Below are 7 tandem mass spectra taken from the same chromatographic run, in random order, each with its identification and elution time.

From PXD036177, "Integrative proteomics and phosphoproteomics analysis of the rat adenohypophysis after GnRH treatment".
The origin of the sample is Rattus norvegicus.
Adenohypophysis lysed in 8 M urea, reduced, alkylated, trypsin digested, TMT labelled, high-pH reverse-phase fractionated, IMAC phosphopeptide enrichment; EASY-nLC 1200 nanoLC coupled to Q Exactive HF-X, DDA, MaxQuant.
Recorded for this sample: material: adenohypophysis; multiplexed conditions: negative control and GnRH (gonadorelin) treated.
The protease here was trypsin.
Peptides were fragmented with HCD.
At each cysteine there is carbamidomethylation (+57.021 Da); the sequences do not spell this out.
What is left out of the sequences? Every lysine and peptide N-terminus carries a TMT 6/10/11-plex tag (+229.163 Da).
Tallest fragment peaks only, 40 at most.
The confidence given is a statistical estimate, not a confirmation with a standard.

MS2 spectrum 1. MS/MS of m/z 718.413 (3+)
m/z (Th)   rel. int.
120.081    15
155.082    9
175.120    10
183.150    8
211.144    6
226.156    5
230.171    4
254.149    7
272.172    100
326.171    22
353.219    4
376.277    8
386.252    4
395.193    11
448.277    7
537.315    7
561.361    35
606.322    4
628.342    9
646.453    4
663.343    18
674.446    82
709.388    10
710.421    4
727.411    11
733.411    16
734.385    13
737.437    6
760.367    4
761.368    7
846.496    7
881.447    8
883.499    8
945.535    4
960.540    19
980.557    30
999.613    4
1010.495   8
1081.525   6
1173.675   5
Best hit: AFLIPLDSSPGVVLQDPR
Chance of being right: 99%
Fragment matches:
120.081	imm. F
155.082	int. PG
175.120	y1+
183.150	int. IP-CO
211.144	int. IP
230.171	tag ion
254.149	int. PGV
272.172	y2+
326.171	int. PLD
353.219	int. PGVV
448.277	b2+
561.361	b3+
628.342	y5+
646.453	a4+
674.446	b4+
727.411	y6+
883.499	y8+
980.557	y9+
999.613	b7+
1173.675	b9+
Probably mixed in: LGFADLNLAEFAGSGSTVR, charge 3, m/z 718.72; its peaks: y6+ 606.322, y7+ 663.343, b5+ 733.411, y8+ 734.385, b6+ 846.496, y9+ 881.447, b7+ 960.540, y10+ 1010.495, y11+ 1081.525
RT: 51.7 min

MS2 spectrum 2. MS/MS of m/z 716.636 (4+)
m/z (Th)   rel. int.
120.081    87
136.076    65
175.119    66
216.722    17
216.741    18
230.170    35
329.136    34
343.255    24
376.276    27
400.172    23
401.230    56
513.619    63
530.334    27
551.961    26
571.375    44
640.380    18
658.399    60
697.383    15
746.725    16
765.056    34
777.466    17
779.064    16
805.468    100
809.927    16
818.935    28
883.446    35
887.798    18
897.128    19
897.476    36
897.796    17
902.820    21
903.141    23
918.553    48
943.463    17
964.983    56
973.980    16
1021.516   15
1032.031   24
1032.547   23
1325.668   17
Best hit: LLDSFIYEDQIRPQDRDELLR
Chance of being right: 99%
Fragment matches:
120.081	imm. F
136.076	imm. Y
175.119	y1+
230.170	tag ion
343.255	b1+
401.230	y6++
513.619	y12+++
530.334	y4+
551.961	y13+++
571.375	b3+
640.380	b4-H2O+
658.399	b4+
697.383	y11-NH3++
765.056	y18+++
805.468	b5+
818.935	y13-NH3++
883.446	y14-NH3++
897.128	b20+++
918.553	b6+
964.983	y15-NH3++
1021.516	y16-NH3++
1032.031	b15++
1325.668	b9+
RT: 47.8 min

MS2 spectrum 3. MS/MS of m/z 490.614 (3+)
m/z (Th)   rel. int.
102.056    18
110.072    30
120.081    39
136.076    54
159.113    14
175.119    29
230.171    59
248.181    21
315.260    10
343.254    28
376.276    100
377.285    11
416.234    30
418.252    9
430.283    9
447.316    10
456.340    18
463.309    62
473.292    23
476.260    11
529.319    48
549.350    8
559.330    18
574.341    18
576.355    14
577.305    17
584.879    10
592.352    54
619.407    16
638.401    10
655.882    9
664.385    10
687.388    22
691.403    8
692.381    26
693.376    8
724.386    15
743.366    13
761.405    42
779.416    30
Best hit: ADLYSVESK
Chance of being right: 99%
Fragment matches:
102.056	imm. E
136.076	imm. Y
230.171	tag ion
376.276	y1+
416.234	b2+
463.309	y2+
529.319	b3+
574.341	y3-H2O+
592.352	y3+
664.385	a4+
692.381	b4+
761.405	b5-H2O+
779.416	b5+
RT: 33.7 min

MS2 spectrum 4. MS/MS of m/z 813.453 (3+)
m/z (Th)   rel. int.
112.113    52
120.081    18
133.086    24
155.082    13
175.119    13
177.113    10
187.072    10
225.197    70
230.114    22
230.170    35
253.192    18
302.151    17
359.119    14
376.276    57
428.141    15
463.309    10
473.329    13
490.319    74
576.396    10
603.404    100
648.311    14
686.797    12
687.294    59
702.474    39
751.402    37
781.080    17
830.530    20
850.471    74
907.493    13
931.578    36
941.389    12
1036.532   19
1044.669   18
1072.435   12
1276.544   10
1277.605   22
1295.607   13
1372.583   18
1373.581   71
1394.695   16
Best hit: NM(+15.99)FLVGEGDSVITQVLNK
Chance of being right: 99%
Fragment matches:
120.081	imm. F
187.072	int. GE
230.114	int. TQ
230.170	tag ion
359.119	int. GEGD
376.276	y1+
490.319	y2+
603.404	y3+
702.474	y4+
751.402	b4+
830.530	y5+
850.471	b5+
907.493	b6+
931.578	y6+
1036.532	b7+
1044.669	y7+
1277.605	b10-H2O+
1295.607	b10+
1394.695	b11+
RT: 51.4 min

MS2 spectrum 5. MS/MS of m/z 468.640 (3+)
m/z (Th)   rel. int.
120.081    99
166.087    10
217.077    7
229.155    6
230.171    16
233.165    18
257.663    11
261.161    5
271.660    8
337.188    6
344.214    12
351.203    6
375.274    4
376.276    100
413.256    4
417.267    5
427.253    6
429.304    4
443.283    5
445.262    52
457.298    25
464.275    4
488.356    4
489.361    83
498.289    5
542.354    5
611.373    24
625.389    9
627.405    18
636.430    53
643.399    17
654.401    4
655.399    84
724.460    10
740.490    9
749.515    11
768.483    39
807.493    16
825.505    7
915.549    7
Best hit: NTPLLFLK
Chance of being right: 99%
Fragment matches:
120.081	imm. F
230.171	tag ion
233.165	int. LF-CO
261.161	int. LF
344.214	b1+
376.276	y1+
417.267	a2+
427.253	b2-H2O+
445.262	b2+
489.361	y2+
627.405	a4+
636.430	y3+
655.399	b4+
740.490	a5+
749.515	y4+
768.483	b5+
915.549	b6+
RT: 48.9 min

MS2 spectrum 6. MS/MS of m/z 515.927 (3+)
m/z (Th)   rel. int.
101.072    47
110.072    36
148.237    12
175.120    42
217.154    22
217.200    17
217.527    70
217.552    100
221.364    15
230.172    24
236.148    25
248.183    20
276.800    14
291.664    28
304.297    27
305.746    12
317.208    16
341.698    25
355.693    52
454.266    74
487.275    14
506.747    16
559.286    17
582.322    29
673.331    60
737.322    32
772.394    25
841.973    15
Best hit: SHQQVNTAM(+15.99)ER
Chance of being right: 99%
Fragment matches:
101.072	imm. Q
110.072	imm. H
175.120	y1+
230.172	tag ion
291.664	b3++
317.208	b1+
355.693	b4++
454.266	b2+
559.286	y5-CH4SO+
582.322	b3+
673.331	y6-CH4SO+
737.322	y6+
772.394	y7-CH4SO+
RT: 6.2 min

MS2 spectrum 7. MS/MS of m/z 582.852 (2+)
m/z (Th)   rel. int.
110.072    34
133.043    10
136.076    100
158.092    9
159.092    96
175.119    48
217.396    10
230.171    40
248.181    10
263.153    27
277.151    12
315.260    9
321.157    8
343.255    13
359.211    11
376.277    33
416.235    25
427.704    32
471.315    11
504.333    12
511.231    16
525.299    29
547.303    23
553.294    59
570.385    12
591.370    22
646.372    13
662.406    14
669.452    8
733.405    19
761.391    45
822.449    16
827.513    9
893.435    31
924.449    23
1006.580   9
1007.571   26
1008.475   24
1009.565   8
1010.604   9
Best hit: IQVVGTYR
Chance of being right: 99%
Fragment matches:
136.076	imm. Y
158.092	y1-NH3+
175.119	y1+
230.171	tag ion
315.260	a1+
321.157	y2-NH3+
343.255	b1+
471.315	b2+
570.385	b3+
669.452	b4+
822.449	y7+
827.513	b6+
RT: 31.5 min